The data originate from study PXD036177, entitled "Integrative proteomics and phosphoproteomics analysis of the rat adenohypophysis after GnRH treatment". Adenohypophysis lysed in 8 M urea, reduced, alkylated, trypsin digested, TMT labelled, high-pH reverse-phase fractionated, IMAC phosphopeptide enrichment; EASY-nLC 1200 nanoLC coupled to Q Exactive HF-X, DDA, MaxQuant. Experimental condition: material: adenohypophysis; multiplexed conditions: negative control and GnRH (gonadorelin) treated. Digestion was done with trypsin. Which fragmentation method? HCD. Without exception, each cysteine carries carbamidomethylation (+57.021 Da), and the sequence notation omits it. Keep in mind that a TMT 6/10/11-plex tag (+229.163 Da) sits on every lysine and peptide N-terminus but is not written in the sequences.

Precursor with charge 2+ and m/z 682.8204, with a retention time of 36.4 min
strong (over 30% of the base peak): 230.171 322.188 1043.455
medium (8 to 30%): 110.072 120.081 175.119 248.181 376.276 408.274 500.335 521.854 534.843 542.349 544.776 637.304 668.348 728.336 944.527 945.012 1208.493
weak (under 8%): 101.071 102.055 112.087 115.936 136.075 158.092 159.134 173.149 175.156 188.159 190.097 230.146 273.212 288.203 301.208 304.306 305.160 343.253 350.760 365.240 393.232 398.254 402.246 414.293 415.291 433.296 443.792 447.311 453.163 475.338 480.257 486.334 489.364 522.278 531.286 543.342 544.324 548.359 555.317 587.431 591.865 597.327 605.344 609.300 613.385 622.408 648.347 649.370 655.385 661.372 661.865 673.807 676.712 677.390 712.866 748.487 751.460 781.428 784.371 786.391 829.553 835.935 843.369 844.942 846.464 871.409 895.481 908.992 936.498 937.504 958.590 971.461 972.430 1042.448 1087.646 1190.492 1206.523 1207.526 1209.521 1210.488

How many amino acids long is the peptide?
Peptide length = 9 residues.

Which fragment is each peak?
Imm-E = 102.06; Imm-R-17 = 112.09; Imm-F = 120.08; Imm-Y = 136.08; y1-17 = 158.09; y1 = 175.12; cleaved tag = 230.17; y2-17 = 305.16; y2 = 322.19; a1 = 365.24; b1 = 393.23; b2 = 522.28; b3 = 637.30; y6 = 728.34; b4 = 784.37; y7 = 843.37; b5 = 871.41; b7 = 1043.46

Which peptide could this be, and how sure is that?
YEDFSGDFR
Confidence in the match: firm
Next best: none close

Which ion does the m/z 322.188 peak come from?
The signal at m/z 322.188 corresponds to y2, namely the last 2 residues (FR), charge 1+.

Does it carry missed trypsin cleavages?
Missed sites: 0.

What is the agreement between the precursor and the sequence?
The error is +1.1 ppm relative to the theoretical m/z of 682.8196.

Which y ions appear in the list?
y1, y2, y6 and y7.